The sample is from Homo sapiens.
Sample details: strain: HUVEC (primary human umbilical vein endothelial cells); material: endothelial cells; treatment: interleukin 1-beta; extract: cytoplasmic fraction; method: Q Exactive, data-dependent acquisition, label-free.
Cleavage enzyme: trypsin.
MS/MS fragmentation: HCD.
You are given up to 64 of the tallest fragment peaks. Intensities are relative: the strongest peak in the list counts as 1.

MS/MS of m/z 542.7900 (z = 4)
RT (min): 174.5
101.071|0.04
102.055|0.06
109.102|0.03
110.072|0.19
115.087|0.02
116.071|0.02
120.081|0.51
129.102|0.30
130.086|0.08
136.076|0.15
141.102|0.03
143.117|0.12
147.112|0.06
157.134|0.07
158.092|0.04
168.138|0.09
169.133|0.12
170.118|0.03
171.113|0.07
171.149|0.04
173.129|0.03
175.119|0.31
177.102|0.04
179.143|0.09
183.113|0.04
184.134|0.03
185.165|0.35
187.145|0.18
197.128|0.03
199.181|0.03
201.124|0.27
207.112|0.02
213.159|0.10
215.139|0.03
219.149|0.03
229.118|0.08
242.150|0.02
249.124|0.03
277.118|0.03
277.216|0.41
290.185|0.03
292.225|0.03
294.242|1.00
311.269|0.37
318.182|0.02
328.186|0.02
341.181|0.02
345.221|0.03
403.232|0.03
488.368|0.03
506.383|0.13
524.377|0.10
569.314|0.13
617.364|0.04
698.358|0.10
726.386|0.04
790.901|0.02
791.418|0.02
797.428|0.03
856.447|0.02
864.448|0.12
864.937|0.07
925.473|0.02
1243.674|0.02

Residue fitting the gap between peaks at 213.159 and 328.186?
Peak-to-peak difference 115.027; matches aspartate (D), residue mass 115.027.

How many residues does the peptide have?
It has 18 residues.

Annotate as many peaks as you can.
175.119 = y1 +R, 569.314 = y5, 698.358 = y6 +E, 797.428 = y7 +V, 925.473 = y8 +Q, 726.386 = y12²⁺, 790.901 = y13²⁺ +E, 864.448 = y14²⁺ +F, 213.159 = b2 +VL, 328.186 = b3 +D, 1243.674 = b10, 158.092 = y1-NH3, 791.418 = b13-H2O²⁺, 185.165 = a2, 101.071 = Q immonium, 102.055 = E immonium, 110.072 = H immonium, 120.081 = F immonium

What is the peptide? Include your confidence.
{"VLDIFEQRLEQVESGLHR": 0.99}

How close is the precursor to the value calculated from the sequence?
Calculation gives m/z 542.7919, hence an error of -3.5 ppm.

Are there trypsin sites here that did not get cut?
Cleavage was missed after R8, for a total of 1.

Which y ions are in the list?
y1, y5, y6, y7, y8, y12, y13 and y14.